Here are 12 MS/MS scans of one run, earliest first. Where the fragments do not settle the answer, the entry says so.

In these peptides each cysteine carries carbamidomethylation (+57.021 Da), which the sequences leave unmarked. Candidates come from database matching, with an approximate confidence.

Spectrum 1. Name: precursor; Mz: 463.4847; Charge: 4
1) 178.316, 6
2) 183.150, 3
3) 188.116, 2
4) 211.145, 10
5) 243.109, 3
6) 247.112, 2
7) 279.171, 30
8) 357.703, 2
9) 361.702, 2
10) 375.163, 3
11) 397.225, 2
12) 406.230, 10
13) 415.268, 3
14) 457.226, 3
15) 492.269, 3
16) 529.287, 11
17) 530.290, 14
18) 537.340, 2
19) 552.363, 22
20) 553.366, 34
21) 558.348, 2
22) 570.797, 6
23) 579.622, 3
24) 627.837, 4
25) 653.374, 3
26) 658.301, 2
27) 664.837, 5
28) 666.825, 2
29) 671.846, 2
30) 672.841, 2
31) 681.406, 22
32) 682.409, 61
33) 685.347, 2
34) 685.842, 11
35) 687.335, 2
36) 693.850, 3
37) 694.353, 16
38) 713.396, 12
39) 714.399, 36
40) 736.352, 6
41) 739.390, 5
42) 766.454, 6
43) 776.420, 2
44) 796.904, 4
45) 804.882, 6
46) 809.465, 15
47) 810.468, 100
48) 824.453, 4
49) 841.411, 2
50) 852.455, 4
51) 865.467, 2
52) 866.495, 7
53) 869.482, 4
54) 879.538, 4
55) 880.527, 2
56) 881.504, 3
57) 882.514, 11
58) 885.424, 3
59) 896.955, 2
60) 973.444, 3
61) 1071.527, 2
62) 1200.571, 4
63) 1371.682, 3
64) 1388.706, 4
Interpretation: NQDYPIHSVEDRHKL
How sure: 90%
Could also be: none found
Modified residues: none; Precursor mass error: +1.4 ppm; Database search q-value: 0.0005
Fragment matches: b2 at 243.109, c3 at 375.163, y8²⁺ at 492.269, z4 at 537.340, z5+H at 653.374, c11²⁺ at 658.301, c12²⁺ at 736.352, z12²⁺ at 739.390, z13²⁺ at 796.904, c13²⁺ at 804.882, c7 at 885.424, c9 at 1071.527, c10 at 1200.571

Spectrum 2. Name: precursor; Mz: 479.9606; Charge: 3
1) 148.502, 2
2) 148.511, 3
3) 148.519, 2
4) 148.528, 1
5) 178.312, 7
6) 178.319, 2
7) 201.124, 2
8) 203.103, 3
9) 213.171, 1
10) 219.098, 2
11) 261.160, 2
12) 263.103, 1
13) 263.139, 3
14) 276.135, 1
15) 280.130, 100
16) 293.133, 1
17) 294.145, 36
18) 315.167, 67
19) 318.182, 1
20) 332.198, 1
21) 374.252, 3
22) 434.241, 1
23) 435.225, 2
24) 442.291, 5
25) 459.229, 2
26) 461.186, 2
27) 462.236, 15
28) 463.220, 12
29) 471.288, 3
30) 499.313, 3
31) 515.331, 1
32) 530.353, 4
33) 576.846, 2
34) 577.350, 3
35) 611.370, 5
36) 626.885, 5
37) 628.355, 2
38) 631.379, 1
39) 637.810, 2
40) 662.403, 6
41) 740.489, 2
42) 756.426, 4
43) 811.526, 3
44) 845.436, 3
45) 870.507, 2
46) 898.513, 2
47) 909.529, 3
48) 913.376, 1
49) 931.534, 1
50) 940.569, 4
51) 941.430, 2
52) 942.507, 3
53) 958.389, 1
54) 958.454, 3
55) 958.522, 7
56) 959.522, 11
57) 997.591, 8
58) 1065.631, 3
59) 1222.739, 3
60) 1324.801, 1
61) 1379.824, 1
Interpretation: VTRRIPAEGRVAL
How sure: 99%
Could also be: none found
Modified residues: none; Precursor mass error: +1.7 ppm; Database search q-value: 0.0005
Fragment matches: b2 at 201.124, c3 at 374.252, z4 at 442.291, z5 at 499.313, y5 at 515.331, c4 at 530.353, c10²⁺ at 577.350, z11²⁺ at 611.370, c11²⁺ at 626.885, z6 at 628.355, c12²⁺ at 662.403, c6 at 740.489, c7 at 811.526, z9 at 909.529, c8 at 940.569, c9 at 997.591, z10 at 1065.631, z11+H at 1222.739

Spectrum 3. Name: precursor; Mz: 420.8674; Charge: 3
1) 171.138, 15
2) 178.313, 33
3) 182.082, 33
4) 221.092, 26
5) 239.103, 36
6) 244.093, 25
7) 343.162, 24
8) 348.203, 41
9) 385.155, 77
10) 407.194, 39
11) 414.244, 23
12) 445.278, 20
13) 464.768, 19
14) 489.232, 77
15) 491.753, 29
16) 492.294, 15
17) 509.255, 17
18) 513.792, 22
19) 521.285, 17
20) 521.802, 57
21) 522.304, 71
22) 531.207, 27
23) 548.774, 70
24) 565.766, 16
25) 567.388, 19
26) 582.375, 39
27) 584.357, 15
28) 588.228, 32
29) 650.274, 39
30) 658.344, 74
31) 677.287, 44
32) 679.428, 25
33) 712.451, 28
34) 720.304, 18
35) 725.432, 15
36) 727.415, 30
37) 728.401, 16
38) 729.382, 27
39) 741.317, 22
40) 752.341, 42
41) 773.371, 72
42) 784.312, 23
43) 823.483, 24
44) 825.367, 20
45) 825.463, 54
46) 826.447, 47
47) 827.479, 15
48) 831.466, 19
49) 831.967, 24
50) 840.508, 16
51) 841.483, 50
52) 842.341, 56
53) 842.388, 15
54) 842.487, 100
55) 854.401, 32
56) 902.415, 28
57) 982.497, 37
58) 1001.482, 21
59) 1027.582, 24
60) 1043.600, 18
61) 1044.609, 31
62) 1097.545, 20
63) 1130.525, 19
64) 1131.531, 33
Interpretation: NEVEDHIKNY
How sure: 99%
Could also be: none found
Modified residues: none; Precursor mass error: +1.7 ppm; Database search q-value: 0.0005
Fragment matches: y1 at 182.082, b2 at 244.093, b3 at 343.162, y3-NH3 at 407.194, c4 at 489.232, c8²⁺ at 491.753, y8²⁺ at 509.255, z4 at 521.285, c9²⁺ at 548.774, z9²⁺ at 565.766, z5 at 658.344, c6 at 741.317, z6 at 773.371, c7 at 854.401, z7 at 902.415, c8 at 982.497, z8 at 1001.482, z9 at 1130.525, z9+H at 1131.531

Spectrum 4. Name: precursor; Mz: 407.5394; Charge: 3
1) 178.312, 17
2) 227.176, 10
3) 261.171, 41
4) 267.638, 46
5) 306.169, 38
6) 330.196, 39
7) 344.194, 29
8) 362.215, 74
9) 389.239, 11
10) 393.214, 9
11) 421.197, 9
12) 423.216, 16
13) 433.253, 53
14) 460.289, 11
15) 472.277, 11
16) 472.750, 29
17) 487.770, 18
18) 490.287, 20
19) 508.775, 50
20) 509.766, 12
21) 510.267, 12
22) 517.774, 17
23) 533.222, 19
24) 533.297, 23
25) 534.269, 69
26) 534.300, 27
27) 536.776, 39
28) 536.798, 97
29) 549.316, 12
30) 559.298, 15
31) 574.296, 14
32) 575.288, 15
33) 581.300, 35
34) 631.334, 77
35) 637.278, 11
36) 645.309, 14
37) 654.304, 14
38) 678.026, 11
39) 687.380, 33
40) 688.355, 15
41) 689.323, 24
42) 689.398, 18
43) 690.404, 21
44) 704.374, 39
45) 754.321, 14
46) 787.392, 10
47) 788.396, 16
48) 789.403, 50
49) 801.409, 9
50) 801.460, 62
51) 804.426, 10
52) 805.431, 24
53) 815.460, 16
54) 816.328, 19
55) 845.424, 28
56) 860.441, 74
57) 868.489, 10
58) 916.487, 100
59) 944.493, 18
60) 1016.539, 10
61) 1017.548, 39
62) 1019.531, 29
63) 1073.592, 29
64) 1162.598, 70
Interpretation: ADDVDRRVQF
How sure: 99%
Could also be: none found
Modified residues: none; Precursor mass error: +1.5 ppm; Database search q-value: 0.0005
Fragment matches: y3 at 393.214, c7²⁺ at 423.216, c8²⁺ at 472.750, z8²⁺ at 509.766, z8²⁺ iso1 at 510.267, y8²⁺ at 517.774, c5 at 533.222, z4 at 533.297, c9²⁺ at 536.776, y4 at 549.316, y9²⁺ at 575.288, c6 at 689.323, z5 at 689.398, z5+H at 690.404, z6 at 804.426, z6+H at 805.431, c7 at 845.424, c8 at 944.493, y8-H2O at 1016.539, z8+H at 1019.531

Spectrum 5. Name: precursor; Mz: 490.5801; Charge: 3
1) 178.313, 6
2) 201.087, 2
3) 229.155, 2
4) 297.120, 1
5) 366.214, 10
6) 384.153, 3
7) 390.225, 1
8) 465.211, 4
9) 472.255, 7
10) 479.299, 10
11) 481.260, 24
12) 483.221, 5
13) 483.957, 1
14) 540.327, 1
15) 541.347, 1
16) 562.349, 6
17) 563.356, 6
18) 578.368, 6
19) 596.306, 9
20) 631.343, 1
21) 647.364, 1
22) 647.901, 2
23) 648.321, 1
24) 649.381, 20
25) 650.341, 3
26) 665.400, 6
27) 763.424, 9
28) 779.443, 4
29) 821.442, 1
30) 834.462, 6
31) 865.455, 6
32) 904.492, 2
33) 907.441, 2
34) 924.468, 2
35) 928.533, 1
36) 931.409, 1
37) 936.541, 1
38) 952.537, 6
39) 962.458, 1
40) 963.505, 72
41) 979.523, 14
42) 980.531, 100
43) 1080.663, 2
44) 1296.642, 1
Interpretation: TGKVHEDVFPGHF
How sure: 60%
Could also be: something unlisted [40%]
Fragment matches: y8-H2O²⁺ at 465.211, c5 at 540.327, z11²⁺ at 648.321, z8 at 931.409, z11+H at 1296.642

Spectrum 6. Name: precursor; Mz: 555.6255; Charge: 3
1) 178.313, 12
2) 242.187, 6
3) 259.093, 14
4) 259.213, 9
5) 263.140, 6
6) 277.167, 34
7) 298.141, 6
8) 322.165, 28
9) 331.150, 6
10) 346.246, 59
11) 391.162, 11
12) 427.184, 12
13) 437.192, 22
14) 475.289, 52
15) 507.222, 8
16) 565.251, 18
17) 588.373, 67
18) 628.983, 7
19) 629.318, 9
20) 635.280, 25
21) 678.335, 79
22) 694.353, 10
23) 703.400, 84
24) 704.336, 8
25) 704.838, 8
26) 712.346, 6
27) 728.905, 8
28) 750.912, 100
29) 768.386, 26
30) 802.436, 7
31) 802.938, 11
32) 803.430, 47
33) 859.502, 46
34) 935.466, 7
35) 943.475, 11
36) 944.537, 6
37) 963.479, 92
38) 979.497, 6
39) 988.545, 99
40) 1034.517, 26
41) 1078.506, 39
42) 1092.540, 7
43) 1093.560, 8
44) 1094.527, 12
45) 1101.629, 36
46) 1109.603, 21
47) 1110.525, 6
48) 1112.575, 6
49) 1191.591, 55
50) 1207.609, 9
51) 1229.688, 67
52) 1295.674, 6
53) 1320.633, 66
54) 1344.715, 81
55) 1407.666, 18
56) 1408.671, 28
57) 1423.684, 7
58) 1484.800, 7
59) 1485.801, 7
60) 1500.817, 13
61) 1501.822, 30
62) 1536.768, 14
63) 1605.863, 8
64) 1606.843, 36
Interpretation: IKSELDRELQDRY
How sure: 99%
Could also be: none found
Modified residues: none; Precursor mass error: +1.0 ppm; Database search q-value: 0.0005
Fragment matches: b2 at 242.187, c2 at 259.213, z2 at 322.165, c3 at 346.246, z3 at 437.192, c4 at 475.289, z4 at 565.251, c5 at 588.373, z5 at 678.335, y5 at 694.353, c6 at 703.400, z11²⁺ at 704.336, z11²⁺ iso1 at 704.838, y11²⁺ at 712.346, c12²⁺ at 750.912, z12²⁺ at 768.386, c7 at 859.502, z7 at 963.479, y7 at 979.497, c8 at 988.545, z8 at 1078.506, y8 at 1094.527, c9 at 1101.629, z9 at 1191.591, y9 at 1207.609, c10 at 1229.688, z10 at 1320.633, c11 at 1344.715, z11 at 1407.666, z11+H at 1408.671, y11 at 1423.684, c12 at 1500.817, z12+H at 1536.768

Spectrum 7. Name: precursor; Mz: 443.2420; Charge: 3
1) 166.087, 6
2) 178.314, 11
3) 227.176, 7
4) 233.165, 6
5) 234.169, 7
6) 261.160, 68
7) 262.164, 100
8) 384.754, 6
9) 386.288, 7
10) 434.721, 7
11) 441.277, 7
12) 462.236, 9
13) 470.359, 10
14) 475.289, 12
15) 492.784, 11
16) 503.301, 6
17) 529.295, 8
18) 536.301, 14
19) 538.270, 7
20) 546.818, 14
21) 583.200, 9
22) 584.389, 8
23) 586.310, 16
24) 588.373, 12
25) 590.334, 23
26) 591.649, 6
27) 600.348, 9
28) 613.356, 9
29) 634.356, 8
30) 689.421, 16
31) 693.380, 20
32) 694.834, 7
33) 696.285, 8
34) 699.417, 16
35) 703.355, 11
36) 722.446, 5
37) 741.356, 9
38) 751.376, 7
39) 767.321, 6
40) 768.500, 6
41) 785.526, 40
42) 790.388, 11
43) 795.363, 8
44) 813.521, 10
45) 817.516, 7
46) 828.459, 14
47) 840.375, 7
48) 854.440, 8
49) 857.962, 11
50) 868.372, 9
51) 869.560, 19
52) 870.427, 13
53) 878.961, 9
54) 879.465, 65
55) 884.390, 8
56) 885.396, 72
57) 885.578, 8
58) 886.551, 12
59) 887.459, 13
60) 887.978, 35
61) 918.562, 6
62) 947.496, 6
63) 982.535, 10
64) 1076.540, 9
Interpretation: DLTKITKTSSSF
How sure: 90%
Could also be: none found
Modified residues: none; Precursor mass error: +0.8 ppm; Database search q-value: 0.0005
Fragment matches: y1 at 166.087, c4 at 475.289, c9²⁺ at 503.301, b10-H2O²⁺ at 529.295, c10²⁺ at 546.818, c5 at 588.373, c11²⁺ at 590.334, c6 at 689.421, z7 at 741.356, c7 at 817.516, z8 at 854.440, c8 at 918.562, z9 at 982.535

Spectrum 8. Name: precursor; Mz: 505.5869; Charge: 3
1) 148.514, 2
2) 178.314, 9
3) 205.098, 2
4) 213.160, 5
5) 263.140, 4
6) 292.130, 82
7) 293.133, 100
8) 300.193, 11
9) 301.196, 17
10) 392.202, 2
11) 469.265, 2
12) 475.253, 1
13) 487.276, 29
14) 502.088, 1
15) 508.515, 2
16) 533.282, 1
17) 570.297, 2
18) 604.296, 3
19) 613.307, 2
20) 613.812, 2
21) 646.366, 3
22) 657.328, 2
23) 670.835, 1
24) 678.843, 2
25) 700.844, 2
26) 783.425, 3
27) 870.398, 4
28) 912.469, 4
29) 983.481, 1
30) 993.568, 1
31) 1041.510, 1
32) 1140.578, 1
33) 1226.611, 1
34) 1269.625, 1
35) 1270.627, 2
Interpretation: SAAEVEEHLRSSSL
How sure: 90%
Could also be: none found
Modified residues: none; Precursor mass error: +1.1 ppm; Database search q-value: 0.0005
Fragment matches: c5 at 475.253, z5 at 533.282, c10²⁺ at 570.297, c6 at 604.296, c11²⁺ at 613.812, z6 at 646.366, c12²⁺ at 657.328, z12²⁺ at 670.835, y12²⁺ at 678.843, c13²⁺ at 700.844, z7 at 783.425, c8 at 870.398, z8 at 912.469, c9 at 983.481, z9 at 1041.510, z10 at 1140.578, c11 at 1226.611, z11 at 1269.625, z11+H at 1270.627

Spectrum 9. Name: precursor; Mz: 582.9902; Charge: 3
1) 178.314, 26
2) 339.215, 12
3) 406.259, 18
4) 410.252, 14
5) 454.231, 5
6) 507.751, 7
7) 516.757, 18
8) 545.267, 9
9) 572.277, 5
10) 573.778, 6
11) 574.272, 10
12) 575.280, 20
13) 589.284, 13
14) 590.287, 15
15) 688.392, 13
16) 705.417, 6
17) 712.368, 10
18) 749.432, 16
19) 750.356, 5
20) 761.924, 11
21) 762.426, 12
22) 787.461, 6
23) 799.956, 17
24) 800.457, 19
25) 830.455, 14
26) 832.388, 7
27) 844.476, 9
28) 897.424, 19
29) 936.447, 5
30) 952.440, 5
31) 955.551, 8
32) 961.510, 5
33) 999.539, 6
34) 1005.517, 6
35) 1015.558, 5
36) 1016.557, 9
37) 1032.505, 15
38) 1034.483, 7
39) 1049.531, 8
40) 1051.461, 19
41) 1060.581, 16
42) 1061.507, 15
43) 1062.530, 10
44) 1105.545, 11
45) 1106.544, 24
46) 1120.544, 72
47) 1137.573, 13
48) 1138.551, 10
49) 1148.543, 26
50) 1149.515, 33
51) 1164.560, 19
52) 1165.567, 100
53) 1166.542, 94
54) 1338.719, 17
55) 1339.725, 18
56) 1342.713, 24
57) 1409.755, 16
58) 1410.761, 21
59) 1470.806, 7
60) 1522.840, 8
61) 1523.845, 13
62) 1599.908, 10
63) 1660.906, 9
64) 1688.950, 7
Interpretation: AHLAEPLDPVQPGKKF
How sure: 99%
Could also be: none found
Modified residues: none; Precursor mass error: +1.3 ppm; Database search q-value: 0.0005
Fragment matches: c3 at 339.215, z3 at 406.259, c4 at 410.252, z6 at 688.392, c7 at 749.432, z14²⁺ at 761.924, z14²⁺ iso1 at 762.426, z7 at 787.461, c15²⁺ at 799.956, c15²⁺ iso1 at 800.457, z15²⁺ at 830.455, c9 at 961.510, z9 at 999.539, y9 at 1015.558, c10 at 1060.581, z12 at 1338.719, z12+H at 1339.725, c13 at 1342.713, z13 at 1409.755, z13+H at 1410.761, c14 at 1470.806, z14 at 1522.840, z14+H at 1523.845, z15+H at 1660.906

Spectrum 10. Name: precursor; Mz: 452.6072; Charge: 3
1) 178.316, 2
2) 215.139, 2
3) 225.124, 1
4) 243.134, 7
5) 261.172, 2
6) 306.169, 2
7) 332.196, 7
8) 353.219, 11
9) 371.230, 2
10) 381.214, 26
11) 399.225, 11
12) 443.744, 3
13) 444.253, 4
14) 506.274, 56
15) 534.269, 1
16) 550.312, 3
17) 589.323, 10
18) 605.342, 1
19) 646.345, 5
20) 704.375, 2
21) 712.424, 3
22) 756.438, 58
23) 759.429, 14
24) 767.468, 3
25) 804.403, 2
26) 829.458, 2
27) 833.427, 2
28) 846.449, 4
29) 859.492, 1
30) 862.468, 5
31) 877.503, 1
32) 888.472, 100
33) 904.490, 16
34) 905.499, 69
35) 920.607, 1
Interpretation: YQQLPGKAPKLL
How sure: 85%
Could also be: something unlisted [15%]
Modified residues: none; Precursor mass error: +1.8 ppm; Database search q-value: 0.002
Fragment matches: b7-H2O²⁺ at 399.225, b8²⁺ at 443.744, c5-H at 646.345, c6 at 704.375, z9 at 920.607

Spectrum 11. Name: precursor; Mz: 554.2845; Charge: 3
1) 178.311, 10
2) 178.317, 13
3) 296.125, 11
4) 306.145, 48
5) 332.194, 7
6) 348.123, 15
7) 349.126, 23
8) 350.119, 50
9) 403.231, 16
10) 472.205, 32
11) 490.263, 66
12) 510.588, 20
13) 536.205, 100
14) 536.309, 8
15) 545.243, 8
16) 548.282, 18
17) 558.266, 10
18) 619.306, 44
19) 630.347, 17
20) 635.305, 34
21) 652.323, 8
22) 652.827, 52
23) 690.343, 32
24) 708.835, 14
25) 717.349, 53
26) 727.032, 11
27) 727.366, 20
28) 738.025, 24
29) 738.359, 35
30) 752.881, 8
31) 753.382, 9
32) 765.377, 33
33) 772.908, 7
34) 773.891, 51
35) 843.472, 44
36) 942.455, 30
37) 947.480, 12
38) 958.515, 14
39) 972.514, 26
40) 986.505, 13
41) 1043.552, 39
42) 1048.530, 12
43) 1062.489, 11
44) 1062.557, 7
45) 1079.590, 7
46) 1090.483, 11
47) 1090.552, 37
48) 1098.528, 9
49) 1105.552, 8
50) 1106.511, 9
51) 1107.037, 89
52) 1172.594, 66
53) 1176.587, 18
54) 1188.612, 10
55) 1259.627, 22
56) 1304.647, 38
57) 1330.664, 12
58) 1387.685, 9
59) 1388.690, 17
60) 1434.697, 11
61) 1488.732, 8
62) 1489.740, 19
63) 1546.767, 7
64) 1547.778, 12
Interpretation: VGTGASEAEKTGAQELL
How sure: 99%
Could also be: none found
Modified residues: none; Precursor mass error: +0.1 ppm; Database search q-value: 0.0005
Fragment matches: c4 at 332.194, c5 at 403.231, c6 at 490.263, precursor-H2O³⁺ at 548.282, c7 at 619.306, y6 at 630.347, b14-H2O²⁺ at 635.305, c14²⁺ at 652.827, c8 at 690.343, b15²⁺ at 708.835, c15²⁺ at 717.349, y15²⁺ at 752.881, y15²⁺ iso1 at 753.382, b16²⁺ at 765.377, c16²⁺ at 773.891, z8 at 843.472, c10 at 947.480, z9 at 972.514, z10 at 1043.552, c11 at 1048.530, c12 at 1105.552, z11 at 1172.594, c13 at 1176.587, y11 at 1188.612, z12 at 1259.627, c14 at 1304.647, z13 at 1330.664, z14 at 1387.685, z14+H at 1388.690, z15 at 1488.732, z15+H at 1489.740, c16 at 1546.767, c16 iso1 at 1547.778

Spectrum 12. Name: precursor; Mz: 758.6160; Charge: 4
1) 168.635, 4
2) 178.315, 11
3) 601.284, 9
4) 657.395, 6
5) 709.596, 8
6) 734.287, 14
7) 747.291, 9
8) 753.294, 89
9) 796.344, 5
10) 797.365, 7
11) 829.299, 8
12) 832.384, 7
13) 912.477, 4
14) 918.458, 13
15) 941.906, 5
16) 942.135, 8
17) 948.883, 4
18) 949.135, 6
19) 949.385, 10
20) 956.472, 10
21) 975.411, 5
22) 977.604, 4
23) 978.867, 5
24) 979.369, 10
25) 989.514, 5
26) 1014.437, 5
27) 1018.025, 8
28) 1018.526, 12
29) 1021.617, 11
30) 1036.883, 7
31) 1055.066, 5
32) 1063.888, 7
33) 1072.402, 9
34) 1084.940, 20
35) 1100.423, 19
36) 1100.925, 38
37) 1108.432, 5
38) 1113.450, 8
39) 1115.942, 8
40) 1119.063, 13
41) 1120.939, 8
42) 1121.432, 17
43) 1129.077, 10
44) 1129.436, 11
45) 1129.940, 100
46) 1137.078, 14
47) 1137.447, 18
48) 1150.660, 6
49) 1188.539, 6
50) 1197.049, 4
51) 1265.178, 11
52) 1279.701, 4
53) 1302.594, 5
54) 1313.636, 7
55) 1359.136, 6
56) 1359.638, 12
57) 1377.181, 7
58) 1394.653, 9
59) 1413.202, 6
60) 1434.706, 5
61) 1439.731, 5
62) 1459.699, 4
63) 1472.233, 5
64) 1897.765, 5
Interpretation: VQALVEHVKEECDRLGPGMADICKNY
How sure: 98%
Could also be: none found
Modified residues: only the fixed ones; Precursor mass error: -0.4 ppm; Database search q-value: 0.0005
Fragment matches: c6 at 657.395, z6 at 796.344, z14²⁺ at 797.365, c15²⁺ at 912.477, c24³⁺ at 918.458, z16²⁺ at 941.906, c25³⁺ at 956.472, c17²⁺ at 989.514, y8 at 1014.437, c18²⁺ at 1018.025, c18²⁺ iso1 at 1018.526, c9 at 1021.617, c20²⁺ at 1119.063, c10 at 1150.660, z20²⁺ at 1188.539, c11 at 1279.701, z22²⁺ at 1302.594, z23²⁺ at 1359.136, z23²⁺ iso1 at 1359.638, c24²⁺ at 1377.181, z24²⁺ at 1394.653, c12 at 1439.731

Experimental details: Sample species: Homo sapiens. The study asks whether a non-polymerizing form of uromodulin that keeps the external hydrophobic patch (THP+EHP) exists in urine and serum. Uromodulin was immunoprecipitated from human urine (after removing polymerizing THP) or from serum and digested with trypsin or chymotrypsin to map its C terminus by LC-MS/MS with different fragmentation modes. Sample details: method: Orbitrap Fusion Lumos, chymotrypsin digest, EThcD. Digestion was done with chymotrypsin. How were the ions fragmented? By EThcD.